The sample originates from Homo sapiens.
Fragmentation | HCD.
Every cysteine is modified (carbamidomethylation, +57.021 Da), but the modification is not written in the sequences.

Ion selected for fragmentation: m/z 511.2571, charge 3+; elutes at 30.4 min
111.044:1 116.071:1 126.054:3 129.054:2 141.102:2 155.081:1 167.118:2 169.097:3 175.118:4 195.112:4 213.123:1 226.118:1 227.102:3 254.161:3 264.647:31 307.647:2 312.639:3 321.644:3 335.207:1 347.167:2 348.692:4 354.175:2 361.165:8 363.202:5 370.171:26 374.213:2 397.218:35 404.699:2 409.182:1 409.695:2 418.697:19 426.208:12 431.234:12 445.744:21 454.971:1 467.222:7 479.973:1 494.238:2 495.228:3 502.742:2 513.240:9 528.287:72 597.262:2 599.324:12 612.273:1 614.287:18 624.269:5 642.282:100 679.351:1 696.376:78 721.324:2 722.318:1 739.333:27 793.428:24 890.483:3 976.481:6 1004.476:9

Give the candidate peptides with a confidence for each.
RPGDSEPPPAPGAQR
Confidence: high, 99%

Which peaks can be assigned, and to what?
[(141.10, "internal PA-CO"), (155.08, "internal PG"), (167.12, "internal PP-CO"), (169.10, "internal PA"), (175.12, "y1"), (195.11, "internal PP"), (226.12, "internal APG"), (227.10, "internal EP"), (254.16, "b2"), (264.65, "y5^2"), (312.64, "b6-H2O^2"), (321.64, "b6^2"), (348.69, "y7^2"), (354.18, "internal PGAQ"), (361.17, "b7-H2O^2"), (363.20, "internal PPPA"), (370.17, "b7^2"), (374.21, "y3"), (397.22, "y8^2"), (409.18, "b4-NH3"), (409.70, "b8-H2O^2"), (418.70, "b8^2"), (426.21, "b4"), (431.23, "y4"), (445.74, "y9^2"), (467.22, "b9^2"), (495.23, "b5-H2O"), (502.74, "b10^2"), (513.24, "b5"), (528.29, "y5"), (599.32, "y6"), (614.29, "a6"), (624.27, "b6-H2O"), (642.28, "b6"), (679.35, "y7-NH3"), (696.38, "y7"), (721.32, "b7-H2O"), (739.33, "b7"), (793.43, "y8"), (890.48, "y9"), (976.48, "a10"), (1004.48, "b10")]